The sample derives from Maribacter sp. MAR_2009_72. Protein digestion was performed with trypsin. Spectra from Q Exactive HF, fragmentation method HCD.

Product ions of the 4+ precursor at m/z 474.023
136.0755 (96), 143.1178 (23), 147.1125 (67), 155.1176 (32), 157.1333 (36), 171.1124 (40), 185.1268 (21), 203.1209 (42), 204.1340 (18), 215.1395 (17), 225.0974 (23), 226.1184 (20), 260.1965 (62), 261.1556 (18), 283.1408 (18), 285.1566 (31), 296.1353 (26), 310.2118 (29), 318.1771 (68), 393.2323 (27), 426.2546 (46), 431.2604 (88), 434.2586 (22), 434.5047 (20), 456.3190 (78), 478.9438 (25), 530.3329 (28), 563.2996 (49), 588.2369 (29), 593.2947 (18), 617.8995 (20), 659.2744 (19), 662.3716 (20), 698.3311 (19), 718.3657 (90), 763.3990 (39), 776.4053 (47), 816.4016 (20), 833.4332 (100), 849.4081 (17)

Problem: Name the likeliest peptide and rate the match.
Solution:
1. ASHYEAPIRKPLVIGNK (prob. 0.99)

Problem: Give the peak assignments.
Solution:
imm. Y	136.0755
y1	147.1125
y2	261.1556
internal IGN	285.1566
b3	296.1353
internal PLV	310.2118
y3	318.1771
y4	431.2604
y15 4+	434.5047
y5	530.3329
b5	588.2369
y11 2+	617.8995
b6	659.2744